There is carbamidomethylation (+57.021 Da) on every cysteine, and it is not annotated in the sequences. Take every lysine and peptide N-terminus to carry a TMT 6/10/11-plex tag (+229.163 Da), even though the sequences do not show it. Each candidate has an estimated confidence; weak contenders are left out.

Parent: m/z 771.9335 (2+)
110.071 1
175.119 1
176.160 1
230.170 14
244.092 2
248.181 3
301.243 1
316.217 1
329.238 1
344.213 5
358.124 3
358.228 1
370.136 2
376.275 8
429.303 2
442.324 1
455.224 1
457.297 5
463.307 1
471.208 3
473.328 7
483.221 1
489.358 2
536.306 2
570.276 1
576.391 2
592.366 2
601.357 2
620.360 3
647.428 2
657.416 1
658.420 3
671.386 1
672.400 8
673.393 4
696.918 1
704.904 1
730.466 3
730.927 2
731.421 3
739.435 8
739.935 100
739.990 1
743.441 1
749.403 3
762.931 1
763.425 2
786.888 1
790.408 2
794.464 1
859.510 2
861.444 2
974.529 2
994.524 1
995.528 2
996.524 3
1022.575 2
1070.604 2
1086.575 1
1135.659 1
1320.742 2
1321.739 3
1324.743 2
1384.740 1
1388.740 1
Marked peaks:
cleaved tag	230.170
a1	316.217
b1	344.213
y1	376.275
a2	429.303
b2	457.297
y2	489.358
y3	576.391
a3	592.366
b3	620.360
y4	647.428
y5-CH4SO	730.466
parent-CH4SO++	739.935
b4	749.403
parent-H2O++	762.931
parent-NH3++	763.425
y5	794.464
y6-CH4SO	859.510
y7-CH4SO	1022.575
y7	1086.575
y8-CH4SO	1135.659
Top hit: NLYEM[Oxidation]ASLK [0.99]
Chemical formula: C63[13C]8H117N13[15N]2O20S; Matched intensity: 63%; Backbone bonds with an ion: 8 of 8; Protein: Acetyl-coenzyme A carboxylase carboxyl transferase subunits beta/alpha (DQK91_13290, A0A6P1ZHS4); Species: Oceanidesulfovibrio marinus

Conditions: The specimen is from Oceanidesulfovibrio marinus. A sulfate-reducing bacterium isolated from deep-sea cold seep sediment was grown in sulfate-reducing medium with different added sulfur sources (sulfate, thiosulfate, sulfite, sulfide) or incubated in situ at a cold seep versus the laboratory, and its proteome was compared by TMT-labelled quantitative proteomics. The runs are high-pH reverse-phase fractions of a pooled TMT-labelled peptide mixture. Experimental condition: run type: fraction series; strain: CS1; material: cells. Proteolytic enzyme: trypsin. Spectra from Q Exactive Plus, fragmentation method HCD.